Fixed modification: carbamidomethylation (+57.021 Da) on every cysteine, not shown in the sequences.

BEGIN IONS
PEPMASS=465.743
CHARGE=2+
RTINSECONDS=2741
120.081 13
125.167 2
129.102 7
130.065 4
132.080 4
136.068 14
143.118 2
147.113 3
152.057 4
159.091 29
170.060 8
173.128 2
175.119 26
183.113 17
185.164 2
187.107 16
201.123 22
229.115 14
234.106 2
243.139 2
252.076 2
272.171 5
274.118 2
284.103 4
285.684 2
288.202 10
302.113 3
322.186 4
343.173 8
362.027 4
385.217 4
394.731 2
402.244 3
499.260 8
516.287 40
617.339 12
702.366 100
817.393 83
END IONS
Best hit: IDWNNIR
Chance of being right: 99%
Modified residues: none; Elemental formula: C41H63N13O12; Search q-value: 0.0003; Source protein: Citron Rho-interacting kinase (CIT, O14578); Position in protein: 363-369; Protein's organism: Homo sapiens; Precursor neutral mass: 929.471 Da; Order taken from the database: none
Fragment assignments: 175.119: y1+; 288.202: y2+; 402.244: y3+; 516.287: y4+; 702.366: y5+; 817.393: y6+; 229.115: b2+; 385.217: y3-NH3+; 499.260: y4-NH3+; 343.173: y5-NH3++; 201.123: a2+; 274.118: int(DW-CO); 302.113: int(DW); 159.091: Imm-W

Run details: This one is from Homo sapiens. Recorded for this sample: material: cancer cell line. The sample was digested using trypsin. Recorded on Q Exactive Plus.